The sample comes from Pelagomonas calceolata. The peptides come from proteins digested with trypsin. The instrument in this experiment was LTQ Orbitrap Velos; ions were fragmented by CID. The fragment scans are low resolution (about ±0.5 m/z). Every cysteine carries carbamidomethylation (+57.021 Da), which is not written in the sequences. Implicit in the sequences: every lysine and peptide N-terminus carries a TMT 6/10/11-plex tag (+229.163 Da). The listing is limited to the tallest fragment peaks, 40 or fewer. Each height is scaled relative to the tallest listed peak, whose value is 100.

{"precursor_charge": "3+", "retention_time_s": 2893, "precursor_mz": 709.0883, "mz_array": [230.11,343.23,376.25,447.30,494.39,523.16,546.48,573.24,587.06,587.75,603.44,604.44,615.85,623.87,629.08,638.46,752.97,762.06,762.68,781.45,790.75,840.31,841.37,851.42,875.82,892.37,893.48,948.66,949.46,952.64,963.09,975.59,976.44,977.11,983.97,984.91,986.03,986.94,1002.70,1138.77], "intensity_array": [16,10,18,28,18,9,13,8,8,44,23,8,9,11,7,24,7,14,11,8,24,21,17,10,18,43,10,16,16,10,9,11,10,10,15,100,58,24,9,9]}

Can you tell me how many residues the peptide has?
Its length is 14 residues.

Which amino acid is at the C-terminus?
The residue is lysine (K).

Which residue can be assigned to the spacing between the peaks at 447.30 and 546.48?
The separation is 99.18, consistent with valine (V) at residue mass 99.07.

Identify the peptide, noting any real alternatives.
ITGKEGETFTGVAK
Est. probability: 99%

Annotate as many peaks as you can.
* 587.75 = b7++
* 892.37 = y13++
* 447.30 = y2+
* 790.75 = b11++
* 603.44 = y4+
* 840.31 = b12++
* 875.82 = b13++
* 376.25 = y1+
* 494.39 = b5++
* 762.06 = b10++
* 546.48 = y3+
* 952.64 = y7+
* 343.23 = b1+
* 851.42 = y6+
* 1138.77 = y9+
* 523.16 = b6++
* 781.45 = b11-H2O++
* 604.44 = y4+ iso1
* 752.97 = b10-H2O++
* 629.08 = b8-H2O++

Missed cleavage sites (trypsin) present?
The number of missed sites is 1: after K4.

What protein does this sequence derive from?
dihydroxy-acid dehydratase (PECAL_4P00680, A0A8J2SIS4), residues 490 to 503; number of other genes with the same peptide: 1.